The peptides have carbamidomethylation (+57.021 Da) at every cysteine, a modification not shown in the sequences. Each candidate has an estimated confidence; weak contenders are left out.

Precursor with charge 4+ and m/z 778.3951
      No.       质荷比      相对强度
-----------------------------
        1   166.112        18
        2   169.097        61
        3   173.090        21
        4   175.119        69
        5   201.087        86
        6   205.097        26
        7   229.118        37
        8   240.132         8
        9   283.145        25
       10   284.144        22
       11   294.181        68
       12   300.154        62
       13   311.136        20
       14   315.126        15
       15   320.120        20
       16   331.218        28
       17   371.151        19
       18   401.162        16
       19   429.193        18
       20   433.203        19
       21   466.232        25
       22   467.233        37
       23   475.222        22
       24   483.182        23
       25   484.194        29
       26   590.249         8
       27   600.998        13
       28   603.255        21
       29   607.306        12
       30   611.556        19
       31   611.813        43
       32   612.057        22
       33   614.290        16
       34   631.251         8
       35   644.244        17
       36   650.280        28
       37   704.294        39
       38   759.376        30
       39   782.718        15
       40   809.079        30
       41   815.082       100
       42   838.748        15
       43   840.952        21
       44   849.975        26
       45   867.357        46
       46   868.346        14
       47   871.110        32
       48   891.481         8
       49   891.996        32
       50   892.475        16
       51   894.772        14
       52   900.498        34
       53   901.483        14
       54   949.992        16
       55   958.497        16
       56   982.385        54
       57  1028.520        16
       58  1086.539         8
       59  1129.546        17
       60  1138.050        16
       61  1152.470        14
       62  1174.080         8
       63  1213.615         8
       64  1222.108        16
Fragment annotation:
175.119	y(1)
331.218	y(2)
166.112	y(2) 2+
849.975	y(16) 2+
900.498	y(17) 2+
782.718	y(23) 3+
1222.108	y(24) 2+
815.082	y(24) 3+
838.748	y(25) 3+
871.110	y(26) 3+
201.087	b(2)
300.154	b(3)
429.193	b(4)
840.952	y(16)-H2O 2+
891.481	y(17)-H2O 2+
891.996	y(17)-NH3 2+
1028.520	y(20)-NH3 2+
1129.546	y(22)-NH3 2+
1213.615	y(24)-NH3 2+
173.090	a(2)
240.132	int. APA
294.181	int. PVP
Proposed peptide: AEVEAPAPASDSADTPPLARPVPGPAEADRR 90%
PTMs: none
Error: +2.7 ppm
Share of listed intensity explained: 43%
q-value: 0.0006
From protein: DUF4177 domain-containing protein (SPO2848, Q5LPK0)
Location: 107-137
Order taken from the database: A1-E2, A9-D14, P16-D29

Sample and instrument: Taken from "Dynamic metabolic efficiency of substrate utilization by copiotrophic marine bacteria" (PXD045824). Organisms in this study: Alteromonas macleodii and Ruegeria pomeroyi DSS-3. The sample: strain: DSS-3; material: cells; medium: acetate. For digestion, trypsin was used. The mass spectrometer used for acquisition was Orbitrap Fusion.